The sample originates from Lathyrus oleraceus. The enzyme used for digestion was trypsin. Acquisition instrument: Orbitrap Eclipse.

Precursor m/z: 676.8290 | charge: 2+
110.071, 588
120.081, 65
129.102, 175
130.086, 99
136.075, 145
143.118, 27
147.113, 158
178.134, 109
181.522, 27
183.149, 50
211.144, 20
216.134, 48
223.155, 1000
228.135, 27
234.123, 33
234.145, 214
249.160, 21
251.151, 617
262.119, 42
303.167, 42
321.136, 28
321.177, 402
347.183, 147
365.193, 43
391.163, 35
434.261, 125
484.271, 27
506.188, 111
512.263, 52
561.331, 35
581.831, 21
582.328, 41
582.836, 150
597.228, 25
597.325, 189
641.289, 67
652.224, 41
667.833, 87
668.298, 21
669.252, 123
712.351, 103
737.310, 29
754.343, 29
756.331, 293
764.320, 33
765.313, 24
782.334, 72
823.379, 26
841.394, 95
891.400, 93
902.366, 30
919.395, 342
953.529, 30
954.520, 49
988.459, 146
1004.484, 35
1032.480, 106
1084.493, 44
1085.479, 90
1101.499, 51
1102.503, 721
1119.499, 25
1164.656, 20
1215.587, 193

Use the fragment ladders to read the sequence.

Converting the precursor at m/z 676.8290 (2+) to neutral mass gives 1351.643 Da.

y ladder, read from the C-terminal end, beginning with water plus a proton (19.018):
y1 147.113: +128.095 = K
y2 234.145: +87.032 = S
y3 321.177: +87.032 = S
y4 434.261: +113.084 = L/I
y5 597.325: +163.064 = Y
y6 712.351: +115.026 = D
y7 841.394: +129.043 = E
y8 988.459: +147.065 = F
y9 1102.503: +114.044 = N
y10 1215.587: +113.084 = L/I
Whole peptide (MH+) minus the last y ion: 137.06 = H

b series, N-terminal end first, starting from the mass of a proton (1.007):
b2 251.151: +250.144 = tentatively H + L/I, order unknown
b3 365.193: +114.042 = N
b4 512.263: +147.070 = F
b6 756.331: +244.068 = tentatively D + E, order unknown
b7 919.395: +163.064 = Y
b8 1032.480: +113.085 = L/I
Spacing between the final b ion and MH+ minus water: 302.16 = an unassigned stretch

Record: peptide HINFEDYISSK, matched; mass 1351.641 Da, calculated. The mass differences alone cannot distinguish L from I.

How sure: near certain
Identified fragments: 110.071 [H immonium]; 120.081 [F immonium]; 129.102 [y1-H2O]; 130.086 [y1-NH3]; 136.075 [Y immonium]; 147.113 [y1]; 216.134 [y2-H2O]; 223.155 [a2]; 228.135 [internal IN]; 234.123 [internal NF-CO]; 234.145 [y2]; 251.151 [b2]; 262.119 [internal NF]; 303.167 [y3-H2O]; 321.177 [y3]; 347.183 [b3-H2O]; 365.193 [b3]; 391.163 [internal NFE]; 434.261 [y4]; 506.188 [internal NFED]; 512.263 [b4]; 597.325 [y5]; 712.351 [y6]; 756.331 [b6]; 823.379 [y7-H2O]; 841.394 [y7]; 891.400 [a7]; 902.366 [b7-NH3]; 919.395 [b7]; 988.459 [y8]; 1004.484 [a8]; 1032.480 [b8]; 1084.493 [y9-H2O]; 1085.479 [y9-NH3]; 1101.499 [b9-H2O]; 1102.503 [y9]; 1215.587 [y10]